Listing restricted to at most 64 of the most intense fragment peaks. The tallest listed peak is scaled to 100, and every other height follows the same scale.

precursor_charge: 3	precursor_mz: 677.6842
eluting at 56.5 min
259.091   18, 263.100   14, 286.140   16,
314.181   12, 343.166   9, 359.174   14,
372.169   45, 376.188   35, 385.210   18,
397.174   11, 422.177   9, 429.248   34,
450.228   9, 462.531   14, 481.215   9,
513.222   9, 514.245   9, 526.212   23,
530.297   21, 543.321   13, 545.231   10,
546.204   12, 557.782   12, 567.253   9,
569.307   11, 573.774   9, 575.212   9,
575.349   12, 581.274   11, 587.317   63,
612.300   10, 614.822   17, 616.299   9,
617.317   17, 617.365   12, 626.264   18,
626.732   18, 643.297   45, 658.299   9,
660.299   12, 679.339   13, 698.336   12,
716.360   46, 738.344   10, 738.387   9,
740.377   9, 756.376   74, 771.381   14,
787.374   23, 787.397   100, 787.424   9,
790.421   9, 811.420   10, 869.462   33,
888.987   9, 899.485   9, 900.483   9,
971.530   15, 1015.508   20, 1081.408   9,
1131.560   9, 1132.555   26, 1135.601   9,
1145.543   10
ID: EELGDVILFDIAEGTPQGK
Confidence in the match: 99%
Alternatives: none in contention
PTMs: none
Intensity explained: 51%
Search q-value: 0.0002
Protein: Malate dehydrogenase (mdh, B8GVT2)
Species: Caulobacter vibrioides
Identified fragments:
b2	259.091
int LGD	286.140
y3-18	314.181
int LFD	376.188
int LGDV	385.210
y4	429.248
b5-18	526.212
y5	530.297
y6-18	569.307
y6	587.317
b6	643.297
y7	716.360
b7	756.376
y8	787.397
b8	869.462
y9	900.483
y10	1015.508
b10	1131.560
y11-17	1145.543

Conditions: This one is from Caulobacter vibrioides NA1000. The sample: strain: NA1000; medium: PYE. The protease here was trypsin. Instrument of acquisition: timsTOF Pro.